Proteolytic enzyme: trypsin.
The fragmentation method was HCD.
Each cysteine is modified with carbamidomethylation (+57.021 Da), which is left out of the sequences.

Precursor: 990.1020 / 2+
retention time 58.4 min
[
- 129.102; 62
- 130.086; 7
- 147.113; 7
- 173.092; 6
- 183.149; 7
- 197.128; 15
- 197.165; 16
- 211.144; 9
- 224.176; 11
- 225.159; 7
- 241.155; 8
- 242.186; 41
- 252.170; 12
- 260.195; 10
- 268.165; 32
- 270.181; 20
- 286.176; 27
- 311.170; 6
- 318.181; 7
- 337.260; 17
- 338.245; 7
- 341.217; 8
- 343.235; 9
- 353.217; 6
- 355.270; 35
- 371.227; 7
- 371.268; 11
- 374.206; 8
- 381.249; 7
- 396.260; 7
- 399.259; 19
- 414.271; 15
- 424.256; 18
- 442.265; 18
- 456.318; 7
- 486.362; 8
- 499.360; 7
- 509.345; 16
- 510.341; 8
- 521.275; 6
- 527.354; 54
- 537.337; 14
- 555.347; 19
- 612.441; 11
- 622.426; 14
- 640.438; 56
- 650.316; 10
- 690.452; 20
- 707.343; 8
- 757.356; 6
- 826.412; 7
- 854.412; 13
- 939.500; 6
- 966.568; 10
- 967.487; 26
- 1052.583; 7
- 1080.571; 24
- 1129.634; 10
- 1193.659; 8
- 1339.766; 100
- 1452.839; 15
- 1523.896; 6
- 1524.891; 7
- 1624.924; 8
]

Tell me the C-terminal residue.
Lysine, i.e. K.

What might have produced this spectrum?
* LKITALPLYFEGFLLIK (confidence 0.99)

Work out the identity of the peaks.
  147.113 y1
  260.195 y2
  486.362 y4
  690.452 y6
  966.568 y8
  1129.634 y9
  1339.766 y11
  1452.839 y12
  1523.896 y13
  1624.924 y14
  242.186 b2
  355.270 b3
  456.318 b4
  527.354 b5
  640.438 b6
  129.102 y1-H2O
  130.086 y1-NH3
  224.176 b2-H2O
  225.159 b2-NH3
  337.260 b3-H2O
  338.245 b3-NH3
  509.345 b5-H2O
  622.426 b6-H2O
  499.360 a5
  612.441 a6
  173.092 int. TA
  183.149 int. LP-CO
  211.144 int. LP
  268.165 int. ITA-H2O
  286.176 int. ITA
  318.181 int. GFL
  343.235 int. KIT
  374.206 int. PLY
  399.259 int. ITAL
  414.271 int. KITA
  521.275 int. PLYF
  650.316 int. PLYFE
  707.343 int. PLYFEG
  1524.891 y13 13C

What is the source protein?
Signal-transducing adaptor protein 1 (STAP1, Q9ULZ2), residues 19 to 35.

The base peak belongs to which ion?
Peak at m/z 1339.766, assigned y11: the last 11 residues (PLYFEGFLLIK), charge 1+.

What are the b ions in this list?
b2, b3, b4, b5 and b6.